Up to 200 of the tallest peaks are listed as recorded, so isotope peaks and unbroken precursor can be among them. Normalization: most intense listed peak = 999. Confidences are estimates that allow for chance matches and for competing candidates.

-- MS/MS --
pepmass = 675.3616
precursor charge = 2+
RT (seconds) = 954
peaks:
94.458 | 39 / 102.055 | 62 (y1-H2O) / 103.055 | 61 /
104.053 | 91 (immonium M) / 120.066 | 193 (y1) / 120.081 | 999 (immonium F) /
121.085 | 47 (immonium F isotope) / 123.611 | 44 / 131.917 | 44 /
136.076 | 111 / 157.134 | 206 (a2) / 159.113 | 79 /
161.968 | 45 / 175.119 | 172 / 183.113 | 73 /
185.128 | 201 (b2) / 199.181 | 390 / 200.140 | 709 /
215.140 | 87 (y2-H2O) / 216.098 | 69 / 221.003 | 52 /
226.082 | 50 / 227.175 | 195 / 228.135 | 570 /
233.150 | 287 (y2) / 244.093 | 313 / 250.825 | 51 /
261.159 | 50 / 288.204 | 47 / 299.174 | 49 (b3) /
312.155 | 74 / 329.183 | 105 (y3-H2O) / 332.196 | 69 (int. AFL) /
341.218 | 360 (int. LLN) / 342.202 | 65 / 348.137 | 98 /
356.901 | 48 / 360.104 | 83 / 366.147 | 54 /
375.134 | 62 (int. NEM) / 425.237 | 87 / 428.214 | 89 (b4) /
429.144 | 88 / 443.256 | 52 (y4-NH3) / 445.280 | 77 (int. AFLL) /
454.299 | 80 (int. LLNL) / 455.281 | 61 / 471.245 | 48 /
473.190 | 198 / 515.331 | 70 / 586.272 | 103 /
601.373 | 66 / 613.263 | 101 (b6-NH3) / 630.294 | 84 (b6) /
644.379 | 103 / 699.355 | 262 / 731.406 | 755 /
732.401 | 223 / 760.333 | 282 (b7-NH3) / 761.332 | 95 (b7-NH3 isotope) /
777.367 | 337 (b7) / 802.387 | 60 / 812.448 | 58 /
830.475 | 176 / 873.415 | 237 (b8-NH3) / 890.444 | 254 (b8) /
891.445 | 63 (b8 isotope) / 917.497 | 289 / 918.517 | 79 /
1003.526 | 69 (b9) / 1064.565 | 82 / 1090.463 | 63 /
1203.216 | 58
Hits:
#1 IANEMAFLLNLT (confidence 99%)
Molecular formula: C61H100N14O18S
Bond coverage: 9 of 11
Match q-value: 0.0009
From protein: Lipid-A-disaccharide synthase (lpxB, O25537)
Protein positions: 349-360
Precursor neutral mass: 1348.709 Da
Order taken from the database: I1-A2, M5-A6

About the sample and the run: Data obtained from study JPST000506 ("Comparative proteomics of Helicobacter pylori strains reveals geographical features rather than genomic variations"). The proteins had been digested by trypsin.